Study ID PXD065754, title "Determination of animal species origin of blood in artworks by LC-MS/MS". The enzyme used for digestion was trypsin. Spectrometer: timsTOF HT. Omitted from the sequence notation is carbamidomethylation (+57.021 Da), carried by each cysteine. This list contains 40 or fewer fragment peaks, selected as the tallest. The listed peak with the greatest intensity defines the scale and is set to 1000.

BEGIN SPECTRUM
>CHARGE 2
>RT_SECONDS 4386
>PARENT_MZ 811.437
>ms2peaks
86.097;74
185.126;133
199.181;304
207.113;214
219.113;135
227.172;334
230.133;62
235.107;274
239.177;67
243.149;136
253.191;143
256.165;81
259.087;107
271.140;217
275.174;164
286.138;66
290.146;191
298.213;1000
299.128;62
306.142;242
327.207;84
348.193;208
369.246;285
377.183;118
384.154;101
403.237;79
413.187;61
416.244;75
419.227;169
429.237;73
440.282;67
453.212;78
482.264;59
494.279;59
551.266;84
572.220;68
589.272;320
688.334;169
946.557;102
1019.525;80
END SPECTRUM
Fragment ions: 298.213 = b3, 589.272 = y5, 369.246 = b4, 306.142 = AYA internal, 271.140 = VGN internal, 348.193 = LAY internal, 290.146 = y2, 419.227 = LAYA internal, 688.334 = y6, 185.126 = b2, 1019.525 = y9, 453.212 = AYAF internal, 86.097 = imm L/I
Likeliest peptide: ALLAYAFALVGNQDR (very strong, 99%)
Modifications: none
Calculated mass: 1620.8624 Da
Bonds covered: 7 of 14
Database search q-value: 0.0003
Protein's organism: Felis catus